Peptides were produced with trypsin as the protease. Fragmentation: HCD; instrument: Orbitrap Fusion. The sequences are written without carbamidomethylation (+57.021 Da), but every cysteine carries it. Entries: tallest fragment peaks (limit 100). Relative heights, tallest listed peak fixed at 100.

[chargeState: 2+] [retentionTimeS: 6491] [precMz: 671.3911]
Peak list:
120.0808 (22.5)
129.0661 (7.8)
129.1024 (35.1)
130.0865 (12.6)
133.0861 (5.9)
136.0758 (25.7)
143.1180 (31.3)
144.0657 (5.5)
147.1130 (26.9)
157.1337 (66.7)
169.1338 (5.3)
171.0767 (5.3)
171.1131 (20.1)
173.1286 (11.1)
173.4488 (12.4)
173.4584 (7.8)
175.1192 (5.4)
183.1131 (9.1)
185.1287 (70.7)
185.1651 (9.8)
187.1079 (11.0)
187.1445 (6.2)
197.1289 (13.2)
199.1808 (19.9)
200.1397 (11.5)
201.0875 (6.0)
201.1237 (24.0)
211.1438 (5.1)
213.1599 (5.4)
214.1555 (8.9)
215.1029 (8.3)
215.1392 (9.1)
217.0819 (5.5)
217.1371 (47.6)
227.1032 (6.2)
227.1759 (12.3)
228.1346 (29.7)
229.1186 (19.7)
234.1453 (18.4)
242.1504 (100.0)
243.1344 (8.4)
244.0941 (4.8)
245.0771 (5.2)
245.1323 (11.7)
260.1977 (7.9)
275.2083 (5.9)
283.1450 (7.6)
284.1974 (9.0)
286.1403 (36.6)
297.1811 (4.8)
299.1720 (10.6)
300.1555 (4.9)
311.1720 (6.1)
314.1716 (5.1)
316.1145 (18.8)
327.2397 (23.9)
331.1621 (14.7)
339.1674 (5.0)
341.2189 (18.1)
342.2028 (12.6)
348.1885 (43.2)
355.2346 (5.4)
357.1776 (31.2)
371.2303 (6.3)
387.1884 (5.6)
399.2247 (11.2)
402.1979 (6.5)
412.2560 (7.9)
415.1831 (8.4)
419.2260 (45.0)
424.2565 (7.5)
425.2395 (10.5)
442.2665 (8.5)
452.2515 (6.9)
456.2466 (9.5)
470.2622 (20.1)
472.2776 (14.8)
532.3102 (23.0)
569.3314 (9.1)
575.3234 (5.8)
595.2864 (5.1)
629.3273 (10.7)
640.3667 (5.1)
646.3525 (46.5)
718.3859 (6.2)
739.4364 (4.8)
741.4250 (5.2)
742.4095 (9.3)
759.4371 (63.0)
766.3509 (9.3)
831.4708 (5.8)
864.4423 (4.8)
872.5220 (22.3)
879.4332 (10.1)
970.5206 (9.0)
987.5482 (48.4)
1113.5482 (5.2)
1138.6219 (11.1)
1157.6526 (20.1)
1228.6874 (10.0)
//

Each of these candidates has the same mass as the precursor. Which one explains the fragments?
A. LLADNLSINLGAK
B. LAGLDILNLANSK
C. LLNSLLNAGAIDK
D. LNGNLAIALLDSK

Choice B (LAGLDILNLANSK).

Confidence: 99%
Ion assignments: 129.0661 int(AG), 129.1024 y1-H2O, 130.0865 y1-NH3, 143.1180 int(GL-CO), 147.1130 y1, 157.1337 a2, 171.1131 int(GL), 185.1287 b2, 199.1808 int(IL-CO), 200.1397 int(LN-CO), 201.1237 int(LD-CO), 214.1555 a3, 227.1759 int(IL), 228.1346 int(LN), 229.1186 int(LD), 234.1453 y2, 242.1504 b3, 286.1403 int(GLD), 299.1720 int(NLA), 327.2397 a4, 331.1621 y3-NH3, 341.2189 int(ILN), 342.2028 int(LDI), 348.1885 y3, 355.2346 b4, 357.1776 int(AGLD), 399.2247 int(GLDI), 402.1979 y4-NH3, 412.2560 int(LNLA), 419.2260 y4, 442.2665 a5, 452.2515 b5-H2O, 456.2466 int(DILN), 470.2622 b5, 532.3102 y5, 629.3273 y6-NH3, 646.3525 y6, 741.4250 y7-H2O, 742.4095 y7-NH3, 759.4371 y7, 872.5220 y8, 970.5206 y9-NH3, 987.5482 y9, 1157.6526 y11, 1228.6874 y12